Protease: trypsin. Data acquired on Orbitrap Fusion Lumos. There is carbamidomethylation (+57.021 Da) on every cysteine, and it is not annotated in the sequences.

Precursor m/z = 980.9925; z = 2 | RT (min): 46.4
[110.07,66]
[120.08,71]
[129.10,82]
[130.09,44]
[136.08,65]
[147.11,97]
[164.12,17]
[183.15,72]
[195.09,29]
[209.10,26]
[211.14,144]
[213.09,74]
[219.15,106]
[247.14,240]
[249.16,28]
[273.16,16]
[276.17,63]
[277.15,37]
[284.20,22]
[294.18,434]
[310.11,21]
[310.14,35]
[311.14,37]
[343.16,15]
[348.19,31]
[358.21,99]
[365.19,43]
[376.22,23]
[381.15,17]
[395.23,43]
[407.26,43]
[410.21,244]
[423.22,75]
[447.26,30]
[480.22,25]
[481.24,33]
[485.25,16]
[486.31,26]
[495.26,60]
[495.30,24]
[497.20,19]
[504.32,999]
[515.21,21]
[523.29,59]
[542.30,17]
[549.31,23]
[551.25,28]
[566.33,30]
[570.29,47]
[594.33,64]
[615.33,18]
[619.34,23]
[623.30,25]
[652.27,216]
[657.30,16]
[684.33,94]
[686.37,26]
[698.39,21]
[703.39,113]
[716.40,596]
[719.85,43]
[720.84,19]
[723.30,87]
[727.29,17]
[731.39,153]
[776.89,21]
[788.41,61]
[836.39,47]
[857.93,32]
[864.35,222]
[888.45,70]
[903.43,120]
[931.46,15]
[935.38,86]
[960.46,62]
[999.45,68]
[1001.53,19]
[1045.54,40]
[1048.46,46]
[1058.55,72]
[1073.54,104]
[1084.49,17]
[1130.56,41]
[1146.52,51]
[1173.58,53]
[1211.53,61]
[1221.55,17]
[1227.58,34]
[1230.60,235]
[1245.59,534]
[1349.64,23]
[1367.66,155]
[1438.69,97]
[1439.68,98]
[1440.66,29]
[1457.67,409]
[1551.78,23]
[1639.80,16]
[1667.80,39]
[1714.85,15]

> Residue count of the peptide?
18 amino acid residues.

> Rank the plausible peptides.
VFYLAHGDGLGDPDPLFK
Estimated confidence: 99%

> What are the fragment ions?
110.07 imm. H, 120.08 imm. F, 129.10 y1-H2O, 130.09 y1-NH3, 136.08 imm. Y, 147.11 y1, 183.15 int(PL-CO), 195.09 int(HG), 209.10 int(AH), 211.14 int(PL), 213.09 int(DP), 219.15 a2, 247.14 b2, 276.17 y2-H2O, 277.15 y2-NH3, 294.18 y2, 310.11 int(HGD), 310.14 int(PDP), 311.14 int(FY), 343.16 int(GDGL), 348.19 int(YLA), 358.21 int(PLF), 381.15 int(AHGD), 407.26 y3, 410.21 b3, 423.22 int(PDPL), 485.25 int(YLAH), 486.31 y4-H2O, 495.26 int(FYLA), 495.30 a4, 504.32 y4, 523.29 b4, 566.33 a5, 570.29 int(PDPLF), 594.33 b5, 619.34 y5, 623.30 b12++, 684.33 y13++, 698.39 y6-H2O, 703.39 a6, 716.40 y6, 719.85 y14++, 731.39 b6, 788.41 b7, 857.93 y16++, 888.45 y8, 903.43 b8, 931.46 y17++, 960.46 b9, 1001.53 y9, 1045.54 a10, 1058.55 y10, 1073.54 b10, 1130.56 b11, 1173.58 y11, 1227.58 b12-H2O, 1230.60 y12, 1245.59 b12, 1349.64 y13-H2O, 1367.66 y13, 1438.69 y14, 1457.67 b14, 1551.78 y15, 1639.80 a16, 1667.80 b16, 1714.85 y16